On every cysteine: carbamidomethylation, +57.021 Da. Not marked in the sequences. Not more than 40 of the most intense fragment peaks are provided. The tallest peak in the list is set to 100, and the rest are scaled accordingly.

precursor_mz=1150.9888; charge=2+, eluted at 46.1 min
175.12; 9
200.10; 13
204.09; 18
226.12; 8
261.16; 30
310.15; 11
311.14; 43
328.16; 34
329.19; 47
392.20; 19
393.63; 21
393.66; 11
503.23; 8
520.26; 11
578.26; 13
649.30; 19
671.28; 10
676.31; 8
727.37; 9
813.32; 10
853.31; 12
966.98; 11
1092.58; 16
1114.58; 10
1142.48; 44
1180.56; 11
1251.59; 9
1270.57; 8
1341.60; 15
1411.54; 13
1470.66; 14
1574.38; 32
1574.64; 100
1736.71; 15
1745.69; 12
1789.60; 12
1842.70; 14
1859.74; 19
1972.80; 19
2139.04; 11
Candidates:
- QAQIDCDEAQETLQEQMNK with a sodium ion in place of a proton (+21.982 Da) (unlocalised): very likely, 90%
Observed mass: 2299.963 Da
Explained peaks:
* 200.10 = b2
* 261.16 = y2
* 310.15 = b3-18
* 311.14 = b3-17
* 328.16 = b3
* 392.20 = y3
* 503.23 = y4-17
* 520.26 = y4
* 671.28 = y5
* 813.32 = b7-18
* 1142.48 = precursor-17^2
* 1270.57 = y10
* 1341.60 = y11
* 1470.66 = y12

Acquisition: Organism: Schistosoma mansoni. The study maps the proteins of the esophagus and gut of adult Schistosoma mansoni to find vaccine candidates targeted by protective immunity. Dissected esophageal fragments and male heads were compared by shotgun proteomics with the posterior third of the male body, used as a reference proteome for relative quantification. Sample conditions: material: esophageal fragment; time: adult, 45 days after mouse infection. Proteins were cut into peptides with trypsin.